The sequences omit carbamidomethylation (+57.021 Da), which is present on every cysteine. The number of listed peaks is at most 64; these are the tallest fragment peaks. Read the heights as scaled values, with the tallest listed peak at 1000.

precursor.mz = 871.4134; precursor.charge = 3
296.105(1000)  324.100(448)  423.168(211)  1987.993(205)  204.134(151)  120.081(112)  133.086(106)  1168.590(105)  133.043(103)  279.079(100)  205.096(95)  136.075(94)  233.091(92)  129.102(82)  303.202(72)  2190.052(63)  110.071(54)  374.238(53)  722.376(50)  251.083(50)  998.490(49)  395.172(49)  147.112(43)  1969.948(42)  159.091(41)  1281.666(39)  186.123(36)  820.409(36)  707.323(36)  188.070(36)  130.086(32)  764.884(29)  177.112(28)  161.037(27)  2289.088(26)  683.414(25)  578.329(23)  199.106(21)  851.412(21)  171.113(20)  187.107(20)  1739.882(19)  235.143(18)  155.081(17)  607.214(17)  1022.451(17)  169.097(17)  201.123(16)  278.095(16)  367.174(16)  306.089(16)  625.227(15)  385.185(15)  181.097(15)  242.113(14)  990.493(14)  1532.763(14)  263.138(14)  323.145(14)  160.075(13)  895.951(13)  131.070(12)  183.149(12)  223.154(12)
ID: CYVSDPTWANHIGIFEGSGFAVGK (prob. 0.99)
Mods: only the fixed ones; Formula: C119H170N30O35S; Theoretical neutral mass: 2611.2166 Da; Bonds covered: 14 of 23; Observed mass: 2611.218 Da; Residues the ladder does not order: C1-Y2, S4-D5, P6-A9, N10-H11, G13-I14, G17-S18, G19-F20
Labelled peaks:
mz,ion
147.112,y1
204.134,y2
303.202,y3
374.238,y4
578.329,y6
722.376,y8
851.412,y9
998.490,y10
1168.590,y12
1281.666,y13
1532.763,y15
1987.993,y19
2190.052,y21
2289.088,y22
324.100,b2
423.168,b3
625.227,b5
129.102,y1-18
130.086,y1-17
186.123,y2-18
187.107,y2-17
306.089,b2-18
607.214,b5-18
133.043,a1
296.105,a2
395.172,a3
171.113,internal IG
181.097,internal PT-18
199.106,internal PT
205.096,internal GF
235.143,internal YV-28
263.138,internal YV
323.145,internal ANH
367.174,internal PTW-18
385.185,internal PTW
707.323,internal PTWANH
110.071,immonium H
120.081,immonium F
136.075,immonium Y
159.091,immonium W

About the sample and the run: Proteins were digested with trypsin. Instrument of acquisition: Q Exactive. Fragment m/z values are singly charged equivalents where a charge could be assigned, and as recorded otherwise.